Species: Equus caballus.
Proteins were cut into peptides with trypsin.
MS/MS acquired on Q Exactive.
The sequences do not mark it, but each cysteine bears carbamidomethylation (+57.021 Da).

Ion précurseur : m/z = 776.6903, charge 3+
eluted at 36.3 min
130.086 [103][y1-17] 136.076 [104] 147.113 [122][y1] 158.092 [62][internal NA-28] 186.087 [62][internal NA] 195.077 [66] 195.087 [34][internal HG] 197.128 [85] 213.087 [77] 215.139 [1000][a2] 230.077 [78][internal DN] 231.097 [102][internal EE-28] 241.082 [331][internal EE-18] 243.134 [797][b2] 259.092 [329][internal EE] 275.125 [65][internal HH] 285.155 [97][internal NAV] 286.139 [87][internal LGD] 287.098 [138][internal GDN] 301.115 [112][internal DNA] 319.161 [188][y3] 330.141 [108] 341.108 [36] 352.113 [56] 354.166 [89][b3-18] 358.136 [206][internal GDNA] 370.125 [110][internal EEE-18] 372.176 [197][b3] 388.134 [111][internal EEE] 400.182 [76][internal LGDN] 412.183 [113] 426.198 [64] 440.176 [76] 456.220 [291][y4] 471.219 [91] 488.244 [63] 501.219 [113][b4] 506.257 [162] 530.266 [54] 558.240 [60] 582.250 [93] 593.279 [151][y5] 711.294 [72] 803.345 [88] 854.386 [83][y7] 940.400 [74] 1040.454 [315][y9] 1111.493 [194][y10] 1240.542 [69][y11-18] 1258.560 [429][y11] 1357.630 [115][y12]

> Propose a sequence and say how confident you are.
IEEELGDNAVFAGENFHHGDK
Conf.: 99%

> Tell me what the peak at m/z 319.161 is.
Assignment for m/z 319.161: y3, i.e. the last 3 residues (GDK), charge 1+.